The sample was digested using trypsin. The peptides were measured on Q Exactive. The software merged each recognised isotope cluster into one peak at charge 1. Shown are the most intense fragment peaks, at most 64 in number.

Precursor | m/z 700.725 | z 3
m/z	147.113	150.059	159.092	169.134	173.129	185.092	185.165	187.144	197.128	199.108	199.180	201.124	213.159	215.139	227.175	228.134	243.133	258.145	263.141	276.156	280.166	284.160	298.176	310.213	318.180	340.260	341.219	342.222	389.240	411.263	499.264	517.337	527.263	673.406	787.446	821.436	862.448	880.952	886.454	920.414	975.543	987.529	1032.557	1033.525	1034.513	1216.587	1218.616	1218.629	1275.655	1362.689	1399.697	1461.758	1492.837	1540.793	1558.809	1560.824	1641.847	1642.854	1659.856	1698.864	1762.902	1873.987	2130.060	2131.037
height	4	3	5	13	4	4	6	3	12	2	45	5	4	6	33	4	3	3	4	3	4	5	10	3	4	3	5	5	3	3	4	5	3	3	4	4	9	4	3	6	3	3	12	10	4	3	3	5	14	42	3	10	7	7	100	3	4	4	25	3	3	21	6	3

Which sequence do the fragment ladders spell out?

The uncharged mass of the precursor at m/z 700.725 (3+) is 2099.153 Da.

y ladder from the C-terminus, baseline water + proton = 19.018:
y1 147.113: +128.095 = K
y2 276.156: +129.043 = E
y3 389.240: +113.084 = L/I
y4 517.337: +128.097 = K
y 862.448: +345.111 = residues left unassigned
y 975.543: +113.095 = L/I
y 1032.557: +57.014 = G
y 1218.629: +186.072 = W
y 1275.655: +57.026 = G
y 1362.689: +87.034 = S
y 1461.758: +99.069 = V
y 1558.809: +97.051 = P
y 1659.856: +101.047 = T
y 1873.987: +214.131 = perhaps L/I + T (order unknown)
Whole peptide (MH+) minus the last y ion: 226.17 = maybe L/I + L/I

Start at 1.007 (a proton) and follow the b series from the N-terminus:
b2 227.175: +226.168 = maybe L/I + L/I
b3 340.260: +113.085 = L/I

Between the cleavages of b 340.260 and y 1659.856, by the precursor mass: 101.05 = T

Together the steps give {226.168}LTTPVSGWGL{345.111}KLEK, with each open stretch written as its mass. Read L as L or I.

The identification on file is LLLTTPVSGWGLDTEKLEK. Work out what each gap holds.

Gap 226.168 -> LL (226.168)
Gap 345.111 -> DTE (345.117)
Calculated mass 2099.151 Da; observed 2099.153 Da.

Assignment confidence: firm
Peak annotations: y(1) 147.113, Imm-W 159.092, PV-CO internal 169.134, LT-CO internal 187.144, PV internal 197.128, TP internal 199.108, a(2) 199.180, LT internal 215.139, b(2) 227.175, LE internal 243.133, y(2)-H2O 258.145, y(2) 276.156, TPV-H2O internal 280.166, PVS internal 284.160, TPV internal 298.176, b(3) 340.260, y(3) 389.240, y(4) 517.337, PVSGW internal 527.263, y(7) 862.448, y(16)++ 880.952, y(8) 975.543, y(9) 1032.557, y(10) 1218.629, y(11) 1275.655, y(12) 1362.689, y(13) 1461.758, y(14)-H2O 1540.793, y(14) 1558.809, y(15)-H2O 1641.847, y(15)-H2O 13C 1642.854, y(15) 1659.856, y(17) 1873.987